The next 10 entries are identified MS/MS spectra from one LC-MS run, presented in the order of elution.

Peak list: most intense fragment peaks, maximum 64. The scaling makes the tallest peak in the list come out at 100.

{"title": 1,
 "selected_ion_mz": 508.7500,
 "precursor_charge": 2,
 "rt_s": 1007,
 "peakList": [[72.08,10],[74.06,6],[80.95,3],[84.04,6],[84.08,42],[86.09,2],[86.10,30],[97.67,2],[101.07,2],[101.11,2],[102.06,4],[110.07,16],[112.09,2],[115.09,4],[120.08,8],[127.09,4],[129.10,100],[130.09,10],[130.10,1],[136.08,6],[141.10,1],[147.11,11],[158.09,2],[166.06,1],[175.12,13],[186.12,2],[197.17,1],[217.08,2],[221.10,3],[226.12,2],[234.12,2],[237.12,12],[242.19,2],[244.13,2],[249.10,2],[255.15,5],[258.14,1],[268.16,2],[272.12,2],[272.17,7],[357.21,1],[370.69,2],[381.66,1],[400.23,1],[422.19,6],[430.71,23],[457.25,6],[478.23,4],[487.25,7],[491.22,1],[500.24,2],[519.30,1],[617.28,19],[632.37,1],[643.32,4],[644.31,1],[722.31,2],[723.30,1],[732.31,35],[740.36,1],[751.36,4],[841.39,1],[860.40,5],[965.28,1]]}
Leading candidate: (carb)-IKDC(cam)GQPR (almost certain, 99%)
Molecular formula: C40H69N15O14S | Backbone bonds with an ion: 6 of 7 | Protein's organism: Homo sapiens
Fragment assignments: [(129.10, "a1"), (84.08, "imm. K-NH3"), (732.31, "y6"), (86.10, "imm. L/I"), (430.71, "y7(2+)"), (175.12, "y1"), (272.17, "y2"), (457.25, "y4"), (84.04, "imm. Q-NH3"), (422.19, "y7-NH3(2+)"), (255.15, "y2-NH3"), (860.40, "y7"), (500.24, "prec-NH3(2+)"), (244.13, "int(KD)"), (101.07, "imm. Q"), (112.09, "imm. R-NH3"), (226.12, "int(QP)"), (268.16, "b2-NH3"), (158.09, "y1-NH3"), (101.11, "imm. K"), (400.23, "y3")]

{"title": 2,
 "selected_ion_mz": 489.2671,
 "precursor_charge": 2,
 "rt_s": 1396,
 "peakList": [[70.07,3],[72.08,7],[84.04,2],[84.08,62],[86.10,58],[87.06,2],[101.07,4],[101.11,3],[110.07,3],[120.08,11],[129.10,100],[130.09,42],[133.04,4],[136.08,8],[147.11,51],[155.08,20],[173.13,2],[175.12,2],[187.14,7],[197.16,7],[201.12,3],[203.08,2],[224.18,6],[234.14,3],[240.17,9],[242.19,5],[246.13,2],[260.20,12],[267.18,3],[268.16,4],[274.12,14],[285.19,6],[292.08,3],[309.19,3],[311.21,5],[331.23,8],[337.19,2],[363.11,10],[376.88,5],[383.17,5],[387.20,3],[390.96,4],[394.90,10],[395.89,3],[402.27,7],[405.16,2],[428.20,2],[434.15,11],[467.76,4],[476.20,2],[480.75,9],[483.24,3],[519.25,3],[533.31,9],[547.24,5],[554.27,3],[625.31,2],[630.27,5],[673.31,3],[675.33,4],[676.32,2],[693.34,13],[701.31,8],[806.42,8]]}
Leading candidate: (carb)-KLC(cam)MAALK (almost certain, 99%)
Molecular formula: C41H76N12O11S2 | Backbone bonds with an ion: 7 of 7 | Protein's organism: Homo sapiens
Fragment assignments: [(129.10, "y1-H2O"), (84.08, "imm. K-NH3"), (86.10, "imm. L/I"), (147.11, "y1"), (130.09, "y1-NH3"), (274.12, "int(MAA)"), (693.34, "y6"), (260.20, "y2"), (434.15, "int(C(cam)MAA)"), (363.11, "int(C(cam)MA)"), (533.31, "y5"), (480.75, "prec-NH3(2+)"), (806.42, "y7"), (331.23, "y3"), (701.31, "b6-NH3"), (402.27, "y4"), (285.19, "b2"), (630.27, "b5-NH3"), (242.19, "y2-H2O"), (133.04, "imm. C(cam)"), (268.16, "b2-NH3"), (101.11, "imm. K"), (387.20, "int(MAAL)"), (267.18, "b2-H2O"), (476.20, "int(LC(cam)MA)"), (405.16, "int(LC(cam)M)"), (428.20, "b3-NH3")]

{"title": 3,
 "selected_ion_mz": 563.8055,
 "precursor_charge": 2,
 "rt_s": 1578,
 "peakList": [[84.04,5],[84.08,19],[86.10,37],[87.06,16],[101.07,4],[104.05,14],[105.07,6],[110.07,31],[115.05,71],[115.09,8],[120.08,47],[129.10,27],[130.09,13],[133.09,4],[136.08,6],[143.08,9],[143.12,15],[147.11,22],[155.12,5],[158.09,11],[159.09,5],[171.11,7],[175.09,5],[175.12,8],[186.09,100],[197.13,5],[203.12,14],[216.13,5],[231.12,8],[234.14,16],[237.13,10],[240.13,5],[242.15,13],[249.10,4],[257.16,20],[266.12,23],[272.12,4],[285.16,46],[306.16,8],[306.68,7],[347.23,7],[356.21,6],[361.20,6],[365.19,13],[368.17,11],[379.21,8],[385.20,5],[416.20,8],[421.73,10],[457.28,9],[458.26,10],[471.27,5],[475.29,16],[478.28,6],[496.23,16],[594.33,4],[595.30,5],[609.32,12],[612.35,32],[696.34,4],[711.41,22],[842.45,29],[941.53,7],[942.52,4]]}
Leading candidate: (carb)-AAVMVHQLSK (almost certain, 99%)
Molecular formula: C48H83N15O14S | Backbone bonds with an ion: 9 of 9 | Protein's organism: Homo sapiens
Fragment assignments: [(186.09, "b2"), (115.05, "b1"), (285.16, "b3"), (86.10, "imm. L/I"), (612.35, "y5"), (110.07, "imm. H"), (842.45, "y7"), (129.10, "y1-H2O"), (266.12, "int(HQ)"), (147.11, "y1"), (711.41, "y6"), (257.16, "a3"), (84.08, "imm. K-NH3"), (496.23, "int(MVHQ)"), (475.29, "y4"), (234.14, "y2"), (87.06, "a1"), (143.12, "int(AV-CO)"), (203.12, "int(VM-CO)"), (104.05, "imm. M"), (130.09, "y1-NH3"), (365.19, "int(VHQ)"), (242.15, "int(QL)"), (158.09, "a2"), (368.17, "int(MVH)"), (458.26, "y4-NH3"), (421.73, "y7(2+)"), (237.13, "int(VH)"), (457.28, "y4-H2O"), (231.12, "int(VM)"), (379.21, "int(HQL)"), (416.20, "b4"), (347.23, "y3"), (306.68, "y5(2+)"), (941.53, "y8"), (171.11, "int(AV)"), (356.21, "y6(2+)"), (478.28, "int(VHQL)"), (84.04, "imm. Q-NH3"), (471.27, "y8(2+)"), (216.13, "y2-H2O"), (594.33, "y5-H2O"), (101.07, "imm. Q")]

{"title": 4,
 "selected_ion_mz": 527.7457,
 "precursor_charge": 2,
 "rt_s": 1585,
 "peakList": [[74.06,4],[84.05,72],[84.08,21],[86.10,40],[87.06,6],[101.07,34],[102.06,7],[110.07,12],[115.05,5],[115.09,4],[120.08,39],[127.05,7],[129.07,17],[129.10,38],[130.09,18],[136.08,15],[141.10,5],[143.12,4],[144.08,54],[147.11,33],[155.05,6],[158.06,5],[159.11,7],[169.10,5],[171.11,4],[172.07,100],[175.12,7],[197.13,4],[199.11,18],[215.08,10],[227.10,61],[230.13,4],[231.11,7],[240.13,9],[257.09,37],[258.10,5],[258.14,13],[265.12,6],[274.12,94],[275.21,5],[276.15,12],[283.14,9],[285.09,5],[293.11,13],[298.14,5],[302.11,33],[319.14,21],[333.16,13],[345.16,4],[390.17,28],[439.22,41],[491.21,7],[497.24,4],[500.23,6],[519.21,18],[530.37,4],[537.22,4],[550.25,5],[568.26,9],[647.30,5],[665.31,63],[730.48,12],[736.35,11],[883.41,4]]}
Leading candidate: (carb)-QFAPEYEK (almost certain, 99%)
Molecular formula: C48H67N11O16 | Backbone bonds with an ion: 7 of 7 | Protein's organism: Homo sapiens
Fragment assignments: [(172.07, "b1"), (84.05, "imm. E-H2O"), (665.31, "y5"), (227.10, "int(PE)"), (144.08, "a1"), (439.22, "y3"), (120.08, "imm. F"), (129.10, "y1-H2O"), (101.07, "imm. Q"), (147.11, "y1"), (302.11, "b2-NH3"), (390.17, "int(PEY)"), (319.14, "b2"), (84.08, "imm. K-NH3"), (519.21, "int(PEYE)"), (130.09, "y1-NH3"), (199.11, "int(PE-CO)"), (136.08, "imm. Y"), (293.11, "int(EY)"), (333.16, "y5(2+)"), (258.14, "y2-H2O"), (276.15, "y2"), (736.35, "y6"), (568.26, "y4"), (102.06, "imm. E"), (265.12, "int(EY-CO)"), (647.30, "y5-H2O"), (550.25, "y4-H2O"), (141.10, "int(AP-CO)"), (298.14, "int(APE)"), (169.10, "int(AP)")]

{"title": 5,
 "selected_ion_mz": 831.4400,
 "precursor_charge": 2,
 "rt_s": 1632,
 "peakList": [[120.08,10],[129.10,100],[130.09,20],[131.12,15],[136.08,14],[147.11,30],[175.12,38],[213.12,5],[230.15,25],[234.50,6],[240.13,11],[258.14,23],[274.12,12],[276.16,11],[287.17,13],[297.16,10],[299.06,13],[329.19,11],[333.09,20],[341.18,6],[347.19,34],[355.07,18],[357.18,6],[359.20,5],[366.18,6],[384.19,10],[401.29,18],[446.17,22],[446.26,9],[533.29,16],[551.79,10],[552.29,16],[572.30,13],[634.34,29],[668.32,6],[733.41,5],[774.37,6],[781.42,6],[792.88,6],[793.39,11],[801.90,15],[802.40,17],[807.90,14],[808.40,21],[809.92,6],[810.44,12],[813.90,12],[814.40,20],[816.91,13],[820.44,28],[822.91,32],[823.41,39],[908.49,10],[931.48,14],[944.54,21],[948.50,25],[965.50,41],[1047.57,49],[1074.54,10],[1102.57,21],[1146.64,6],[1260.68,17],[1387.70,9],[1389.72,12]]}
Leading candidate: (carb)-TKENVVQSVTSVAEK (almost certain, 99%)
Molecular formula: C69H120N20O27 | Backbone bonds with an ion: 13 of 14 | Protein's organism: Homo sapiens
Fragment assignments: [(129.10, "y1-H2O"), (1047.57, "y10"), (347.19, "y3"), (147.11, "y1"), (634.34, "y6"), (820.44, "y8"), (948.50, "y9"), (258.14, "y2-H2O"), (130.09, "y1-NH3"), (1260.68, "y12"), (533.29, "y5"), (931.48, "y9-NH3"), (1389.72, "y13"), (276.16, "y2"), (384.19, "b3-H2O"), (446.26, "y4"), (1146.64, "y11"), (359.20, "int(TSVA)"), (733.41, "y7")]

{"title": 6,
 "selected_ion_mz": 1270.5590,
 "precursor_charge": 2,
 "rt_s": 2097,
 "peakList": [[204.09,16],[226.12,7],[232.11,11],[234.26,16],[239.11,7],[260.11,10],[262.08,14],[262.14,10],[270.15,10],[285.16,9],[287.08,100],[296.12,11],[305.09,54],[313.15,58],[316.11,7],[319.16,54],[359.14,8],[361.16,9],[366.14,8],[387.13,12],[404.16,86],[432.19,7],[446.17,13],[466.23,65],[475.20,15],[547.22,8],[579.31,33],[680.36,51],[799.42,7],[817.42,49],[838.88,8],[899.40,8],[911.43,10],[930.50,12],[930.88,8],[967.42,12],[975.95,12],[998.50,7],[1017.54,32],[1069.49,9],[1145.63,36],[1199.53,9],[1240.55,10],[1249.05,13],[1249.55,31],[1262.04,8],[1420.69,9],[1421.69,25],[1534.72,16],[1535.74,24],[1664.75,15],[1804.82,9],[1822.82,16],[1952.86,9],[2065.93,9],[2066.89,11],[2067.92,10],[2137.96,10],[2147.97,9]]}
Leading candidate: (carb)-TC(cam)VADESAENC(cam)DKSLHTLFGDK (almost certain, 99%)
Molecular formula: C103H162N30O41S2 | Backbone bonds with an ion: 16 of 21 | Protein's organism: Homo sapiens
Fragment assignments: [(287.08, "b2-H2O"), (404.16, "b3"), (466.23, "y4"), (305.09, "b2"), (319.16, "y3"), (680.36, "y6"), (817.42, "y7"), (1145.63, "y10"), (579.31, "y5"), (1017.54, "y9"), (1535.74, "y13 iso1"), (1534.72, "y13"), (475.20, "b4"), (446.17, "int(C(cam)VAD)"), (930.50, "y8"), (975.95, "y17(2+)"), (232.11, "int(C(cam)V-CO)"), (260.11, "int(C(cam)V)"), (911.43, "y16(2+)"), (262.14, "y2"), (2065.93, "y18"), (1420.69, "y12"), (1804.82, "y16-NH3"), (930.88, "b16(2+)"), (1262.04, "prec-NH3(2+)"), (799.42, "y7-H2O"), (239.11, "int(HT)"), (316.11, "int(ADE)")]

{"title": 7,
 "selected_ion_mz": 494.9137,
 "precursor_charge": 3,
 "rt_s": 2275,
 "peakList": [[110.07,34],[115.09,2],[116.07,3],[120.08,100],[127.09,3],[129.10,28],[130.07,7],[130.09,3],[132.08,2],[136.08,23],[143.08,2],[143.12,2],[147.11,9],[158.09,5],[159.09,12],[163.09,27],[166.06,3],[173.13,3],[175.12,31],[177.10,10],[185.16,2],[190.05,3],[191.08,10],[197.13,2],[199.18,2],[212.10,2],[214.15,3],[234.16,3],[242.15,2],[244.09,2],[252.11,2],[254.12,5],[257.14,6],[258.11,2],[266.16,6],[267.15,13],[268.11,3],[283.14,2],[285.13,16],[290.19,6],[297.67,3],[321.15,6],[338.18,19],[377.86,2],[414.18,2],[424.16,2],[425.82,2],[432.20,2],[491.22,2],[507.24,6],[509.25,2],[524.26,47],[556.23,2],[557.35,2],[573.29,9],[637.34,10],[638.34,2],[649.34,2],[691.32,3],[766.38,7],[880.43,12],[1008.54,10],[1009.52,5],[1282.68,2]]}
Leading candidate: (carb)-FFHKNEIWYR (almost certain, 99%)
Molecular formula: C72H95N19O16 | Backbone bonds with an ion: 8 of 9 | Protein's organism: Homo sapiens
Fragment assignments: [(120.08, "imm. F"), (524.26, "y3"), (110.07, "imm. H"), (175.12, "y1"), (163.09, "a1"), (136.08, "imm. Y"), (338.18, "y2"), (285.13, "int(FH)"), (159.09, "imm. W"), (880.43, "y6"), (191.08, "b1"), (637.34, "y4"), (573.29, "y8(2+)"), (766.38, "y5"), (321.15, "y2-NH3"), (266.16, "int(HK)"), (507.24, "y3-NH3"), (257.14, "int(FH-CO)"), (158.09, "y1-NH3"), (254.12, "y3-NH3(2+)"), (509.25, "int(HKNE)"), (244.09, "int(NE)")]

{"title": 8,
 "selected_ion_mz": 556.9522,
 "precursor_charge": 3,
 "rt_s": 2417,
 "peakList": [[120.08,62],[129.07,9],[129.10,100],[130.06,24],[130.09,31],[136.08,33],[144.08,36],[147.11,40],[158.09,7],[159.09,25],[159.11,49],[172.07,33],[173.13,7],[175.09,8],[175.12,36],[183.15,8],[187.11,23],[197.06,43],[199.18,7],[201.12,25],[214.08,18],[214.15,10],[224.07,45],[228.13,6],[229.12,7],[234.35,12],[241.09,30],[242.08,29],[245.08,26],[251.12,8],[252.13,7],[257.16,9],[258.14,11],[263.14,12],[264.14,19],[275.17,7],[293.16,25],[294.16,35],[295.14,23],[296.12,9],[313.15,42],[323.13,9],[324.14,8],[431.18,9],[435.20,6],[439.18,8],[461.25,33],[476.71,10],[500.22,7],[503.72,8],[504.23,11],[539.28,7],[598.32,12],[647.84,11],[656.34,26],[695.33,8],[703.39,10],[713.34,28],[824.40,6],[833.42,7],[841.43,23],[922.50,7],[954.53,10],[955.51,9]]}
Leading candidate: (carb)-QSVEDILKDHWQK (almost certain, 99%)
Molecular formula: C73H113N21O24 | Backbone bonds with an ion: 9 of 12 | Protein's organism: Homo sapiens
Fragment assignments: [(129.10, "y1-H2O"), (147.11, "y1"), (144.08, "a1"), (172.07, "b1"), (461.25, "y3"), (130.09, "y1-NH3"), (241.09, "b2-H2O"), (242.08, "b2-NH3"), (713.34, "y5"), (656.34, "y10(2+)"), (159.09, "imm. W"), (841.43, "y6"), (598.32, "y4"), (258.14, "y2-NH3"), (954.53, "y7"), (431.18, "int(SVED)"), (257.16, "y2-H2O"), (439.18, "int(DHW)"), (695.33, "y5-H2O"), (275.17, "y2"), (824.40, "y6-NH3")]

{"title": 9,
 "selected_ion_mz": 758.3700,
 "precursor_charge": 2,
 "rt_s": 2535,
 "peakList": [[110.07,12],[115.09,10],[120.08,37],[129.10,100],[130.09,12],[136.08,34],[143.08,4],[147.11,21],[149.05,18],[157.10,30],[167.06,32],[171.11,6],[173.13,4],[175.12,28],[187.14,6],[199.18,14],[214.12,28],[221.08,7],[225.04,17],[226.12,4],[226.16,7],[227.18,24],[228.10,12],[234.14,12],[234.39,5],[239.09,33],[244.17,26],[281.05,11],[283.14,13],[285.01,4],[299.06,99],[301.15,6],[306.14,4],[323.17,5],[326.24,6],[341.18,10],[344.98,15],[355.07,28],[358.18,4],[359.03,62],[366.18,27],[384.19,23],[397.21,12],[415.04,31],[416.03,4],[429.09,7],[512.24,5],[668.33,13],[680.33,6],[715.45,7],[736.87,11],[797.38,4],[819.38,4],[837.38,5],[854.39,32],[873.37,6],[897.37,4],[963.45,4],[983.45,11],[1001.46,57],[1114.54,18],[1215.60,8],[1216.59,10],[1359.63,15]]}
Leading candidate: (carb)-IGSTIFGERDYSK (highly likely, 90%)
Molecular formula: C66H102N18O23 | Backbone bonds with an ion: 12 of 12 | Protein's organism: Homo sapiens
Fragment assignments: [(129.10, "a1"), (1001.46, "y8"), (120.08, "imm. F"), (136.08, "imm. Y"), (854.39, "y7"), (157.10, "b1"), (214.12, "b2"), (384.19, "b4-H2O"), (147.11, "y1"), (1114.54, "y9"), (1359.63, "y12"), (283.14, "b3-H2O"), (668.33, "y5"), (234.14, "y2"), (397.21, "y3"), (130.09, "y1-NH3"), (983.45, "y8-H2O"), (1215.60, "y10"), (301.15, "b3"), (680.33, "y12(2+)"), (512.24, "y4"), (837.38, "y7-NH3"), (797.38, "y6")]

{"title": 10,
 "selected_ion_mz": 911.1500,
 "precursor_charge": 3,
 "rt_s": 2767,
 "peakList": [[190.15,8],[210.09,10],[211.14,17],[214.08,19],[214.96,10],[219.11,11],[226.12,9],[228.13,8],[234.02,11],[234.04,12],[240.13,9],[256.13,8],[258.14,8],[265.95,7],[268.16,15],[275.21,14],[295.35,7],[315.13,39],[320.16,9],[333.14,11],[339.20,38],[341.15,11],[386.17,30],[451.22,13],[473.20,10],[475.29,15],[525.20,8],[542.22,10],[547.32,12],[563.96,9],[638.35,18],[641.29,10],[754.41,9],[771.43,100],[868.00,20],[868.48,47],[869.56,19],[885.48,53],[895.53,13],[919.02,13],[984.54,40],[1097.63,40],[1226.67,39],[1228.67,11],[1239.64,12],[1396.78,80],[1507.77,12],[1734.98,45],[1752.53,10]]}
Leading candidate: SSGTASSVAFTPLQGLEIVNPQAAEKK at M+1 (highly likely, 90%)
Molecular formula: C119H196N32O41 | Backbone bonds with an ion: 10 of 26 | Protein's organism: Homo sapiens
Fragment assignments: [(771.43, "y7"), (1396.78, "y13"), (885.48, "y8"), (1734.98, "y16"), (984.54, "y9"), (1097.63, "y10"), (1226.67, "y11"), (315.13, "b4-H2O"), (339.20, "int(PLQ)"), (386.17, "b5-H2O"), (868.00, "y16(2+)"), (214.08, "b3-H2O"), (638.35, "int(PLQGLE)"), (211.14, "int(PL)"), (475.29, "y4"), (275.21, "y2"), (333.14, "b4"), (219.11, "int(AF)"), (473.20, "b6-H2O"), (320.16, "int(AFT)"), (754.41, "y7-NH3"), (226.12, "int(PQ)"), (240.13, "int(EK-H2O)"), (258.14, "int(EK)")]

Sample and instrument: Material from Homo sapiens was analysed. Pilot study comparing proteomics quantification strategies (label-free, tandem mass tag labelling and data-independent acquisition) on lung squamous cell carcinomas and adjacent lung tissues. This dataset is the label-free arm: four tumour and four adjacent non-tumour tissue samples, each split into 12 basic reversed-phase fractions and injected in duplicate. Conditions of this sample: material: lung tissue; clinical group: lung squamous cell carcinoma tumor; method: label-free LC-MS/MS, Q Exactive, basic reversed-phase fractionation; fraction: bRPLC fraction 10. The enzyme used for digestion was trypsin. Fragmentation method: HCD.